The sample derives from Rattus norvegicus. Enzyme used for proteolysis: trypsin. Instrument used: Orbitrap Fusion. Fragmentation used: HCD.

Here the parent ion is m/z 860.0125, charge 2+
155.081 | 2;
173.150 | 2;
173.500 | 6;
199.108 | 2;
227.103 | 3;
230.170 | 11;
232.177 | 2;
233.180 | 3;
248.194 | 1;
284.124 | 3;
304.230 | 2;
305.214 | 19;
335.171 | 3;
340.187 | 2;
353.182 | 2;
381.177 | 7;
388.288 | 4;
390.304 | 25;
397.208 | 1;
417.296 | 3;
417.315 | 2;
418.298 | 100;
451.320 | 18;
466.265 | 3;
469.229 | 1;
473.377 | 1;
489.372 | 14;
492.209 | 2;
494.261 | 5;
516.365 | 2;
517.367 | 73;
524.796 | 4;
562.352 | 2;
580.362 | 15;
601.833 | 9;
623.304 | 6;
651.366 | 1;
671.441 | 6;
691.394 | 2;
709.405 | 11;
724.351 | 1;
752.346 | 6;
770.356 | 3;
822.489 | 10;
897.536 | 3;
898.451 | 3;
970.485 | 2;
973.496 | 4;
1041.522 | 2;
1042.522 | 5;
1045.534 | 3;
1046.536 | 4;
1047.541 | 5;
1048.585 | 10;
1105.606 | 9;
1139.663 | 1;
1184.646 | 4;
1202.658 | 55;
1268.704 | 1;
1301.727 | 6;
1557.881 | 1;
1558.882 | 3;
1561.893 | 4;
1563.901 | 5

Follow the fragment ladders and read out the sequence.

Precursor at m/z 860.0125 and 2+, hence neutral mass 1718.010 Da.

y ions in order from the C-terminus, measured from water plus a proton (19.018):
y1 451.320: +432.302 = K(+304.21)
y2 580.362: +129.042 = E
y3 709.405: +129.043 = E
y4 822.489: +113.084 = L/I
y6 1048.585: +226.096 = a gap (could be E + P, in either order)
y7 1105.606: +57.021 = G
y8 1202.658: +97.052 = P
y9 1301.727: +99.069 = V
MH+ - last y ion: 417.29 = L/I with the terminal +304.21

b-ion ladder, read starting at the N-terminus, from a single proton (1.007):
b1 418.298: +417.291 = L/I with the terminal +304.21
b2 517.367: +99.069 = V
b4 671.441: +154.074 = a gap (could be G + P, in either order)
b6 897.536: +226.095 = a gap (could be E + P, in either order)
b8 1139.663: +242.127 = a gap (could be E + L/I, in either order)
b9 1268.704: +129.041 = E
From: last b ion; to: whole peptide (MH+ - H2O); difference: 432.30 = K(+304.21)

The steps fix (+304.21)-LVPG<gap 226.095>LEEK(+304.21), where a mass stands for residues that they leave open. L is written for L/I.

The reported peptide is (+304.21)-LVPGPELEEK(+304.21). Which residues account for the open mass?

- PE: calculated 226.095, observed 226.095
Whole peptide: calculated 1718.011 Da, measured 1718.010.

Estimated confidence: very high, 99%
Annotated peaks: 155.081 internal-PG | 199.108 internal-PE-28 | 227.103 internal-PE | 284.124 internal-GPE | 305.214 intact tag | 340.187 internal-PEL | 381.177 internal-PGPE | 390.304 a1 | 397.208 internal-GPEL | 418.298 b1 | 451.320 y1 | 469.229 internal-PELE | 489.372 a2 | 494.261 internal-PGPEL | 517.367 b2 | 524.796 y6^2 | 562.352 y2-18 | 580.362 y2 | 601.833 y8^2 | 623.304 internal-PGPELE | 651.366 y9^2 | 671.441 b4 | 691.394 y3-18 | 709.405 y3 | 822.489 y4 | 897.536 b6 | 1048.585 y6 | 1105.606 y7 | 1139.663 b8 | 1184.646 y8-18 | 1202.658 y8 | 1268.704 b9 | 1301.727 y9